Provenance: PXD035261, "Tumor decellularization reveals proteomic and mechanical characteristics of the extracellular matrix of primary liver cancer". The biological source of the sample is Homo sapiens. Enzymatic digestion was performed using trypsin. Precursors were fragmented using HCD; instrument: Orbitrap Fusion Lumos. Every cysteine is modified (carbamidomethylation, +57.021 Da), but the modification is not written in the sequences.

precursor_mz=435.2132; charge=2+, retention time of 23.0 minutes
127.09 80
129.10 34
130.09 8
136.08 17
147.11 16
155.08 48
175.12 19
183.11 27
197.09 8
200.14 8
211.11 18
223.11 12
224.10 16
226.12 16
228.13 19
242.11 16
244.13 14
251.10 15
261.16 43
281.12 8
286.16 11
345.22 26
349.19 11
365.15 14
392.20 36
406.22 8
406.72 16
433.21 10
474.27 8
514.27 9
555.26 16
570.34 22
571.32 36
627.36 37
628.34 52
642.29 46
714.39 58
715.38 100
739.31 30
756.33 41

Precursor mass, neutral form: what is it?
M = (m/z − 1.00728) × 2 = 868.412 Da.

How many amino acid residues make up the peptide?
Residues: 7.

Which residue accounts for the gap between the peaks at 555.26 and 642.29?
The residue matching the gap of 87.03 is serine (S), residue mass 87.03.

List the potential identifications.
{"LNSYMNK": 0.99}

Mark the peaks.
y_1-H2O = 129.10, y_1-NH3 = 130.09, imm. Y = 136.08, y_1 = 147.11, a_2 = 200.14, b_2-NH3 = 211.11, b_2 = 228.13, y_2-NH3 = 244.13, y_2 = 261.16, NSY internal = 365.15, y_3 = 392.20, y_4 = 555.26, y_5 = 642.29, y_6-NH3 = 739.31, y_6 = 756.33

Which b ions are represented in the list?
b2.

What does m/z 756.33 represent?
The peak at m/z 756.33 belongs to y_6, i.e. the last 6 residues (NSYMNK), charge 1+.

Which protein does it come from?
Collagen alpha-3(VI) chain (COL6A3, P12111), residues 1082 to 1088.

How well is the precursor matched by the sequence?
Calculated m/z 435.2129 implies an error of +0.6 ppm.